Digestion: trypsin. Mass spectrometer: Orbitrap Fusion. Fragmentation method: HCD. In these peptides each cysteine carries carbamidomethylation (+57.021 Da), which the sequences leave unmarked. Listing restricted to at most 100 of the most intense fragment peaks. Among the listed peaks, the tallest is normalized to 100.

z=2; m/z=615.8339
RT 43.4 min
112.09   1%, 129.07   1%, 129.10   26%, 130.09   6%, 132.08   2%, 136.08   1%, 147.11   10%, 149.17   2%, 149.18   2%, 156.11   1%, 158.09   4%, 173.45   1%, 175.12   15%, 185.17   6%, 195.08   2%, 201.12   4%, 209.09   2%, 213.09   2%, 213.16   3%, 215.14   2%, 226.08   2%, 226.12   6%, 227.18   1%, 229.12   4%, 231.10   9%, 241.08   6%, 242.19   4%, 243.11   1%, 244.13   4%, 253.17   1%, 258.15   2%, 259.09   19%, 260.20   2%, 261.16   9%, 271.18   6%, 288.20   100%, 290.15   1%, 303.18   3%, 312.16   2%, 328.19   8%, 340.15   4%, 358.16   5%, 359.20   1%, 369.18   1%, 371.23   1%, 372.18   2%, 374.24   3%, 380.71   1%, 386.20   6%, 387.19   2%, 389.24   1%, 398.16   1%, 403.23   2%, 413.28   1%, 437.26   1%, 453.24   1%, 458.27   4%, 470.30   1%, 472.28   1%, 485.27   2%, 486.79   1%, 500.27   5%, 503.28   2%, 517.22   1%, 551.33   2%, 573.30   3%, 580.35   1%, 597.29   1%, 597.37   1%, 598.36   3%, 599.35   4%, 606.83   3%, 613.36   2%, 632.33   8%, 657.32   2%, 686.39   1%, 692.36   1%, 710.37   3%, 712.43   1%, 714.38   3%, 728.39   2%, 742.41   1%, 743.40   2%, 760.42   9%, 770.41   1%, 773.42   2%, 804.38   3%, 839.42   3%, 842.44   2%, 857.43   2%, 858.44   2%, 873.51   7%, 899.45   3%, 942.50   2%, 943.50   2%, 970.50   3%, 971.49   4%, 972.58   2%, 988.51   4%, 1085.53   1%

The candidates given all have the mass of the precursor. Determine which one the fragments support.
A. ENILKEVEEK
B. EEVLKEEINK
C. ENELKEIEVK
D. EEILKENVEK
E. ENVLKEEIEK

B, i.e. EEVLKEEINK. b and y ion matches: 2 for A, 15 for B, 2 for C, 7 for D and 3 for E.

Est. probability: 99%
Labelled peaks:
129.10  y1-H2O
259.09  b2
147.11  y1
231.10  a2
261.16  y2
760.42  y6
632.33  y5
873.51  y7
130.09  y1-NH3
241.08  b2-H2O
358.16  b3
500.27  internal LKEE
244.13  y2-NH3
340.15  b3-H2O
710.37  b6-H2O
374.24  y3
606.83  parent-H2O(2+)
839.42  b7-H2O
503.28  y4
972.58  y8
485.27  y4-H2O
857.43  b7
743.40  y6-NH3
728.39  b6
372.18  internal EEI
387.19  internal KEE
486.79  y8(2+)
371.23  internal LKE
380.71  y6(2+)
742.41  y6-H2O
453.24  b4-H2O
437.26  y7(2+)
369.18  internal KEE-H2O